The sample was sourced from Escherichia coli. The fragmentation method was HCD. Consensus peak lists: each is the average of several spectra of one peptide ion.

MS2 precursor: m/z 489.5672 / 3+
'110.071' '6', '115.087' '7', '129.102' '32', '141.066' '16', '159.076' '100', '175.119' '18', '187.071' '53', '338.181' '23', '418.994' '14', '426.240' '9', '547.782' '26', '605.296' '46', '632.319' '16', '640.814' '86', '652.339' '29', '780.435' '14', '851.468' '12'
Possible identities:
1) DAADNEAKGKEYR, confident, 99%
Calculated mass: 1465.6797 Da | Matched intensity: 82% | Bond coverage: 8 of 12 | From protein: FKBP-type peptidyl-prolyl cis-trans isomerase FkpA (fkpA, P45523) | Position in protein: 120-132
Fragment annotation: a2 159.08, y1 175.12, b2 187.07, y2 338.18, y7++ 426.24, y9++ 547.78, y10++ 605.30, y11++ 640.81, y5 652.34, y6 780.44, y7 851.47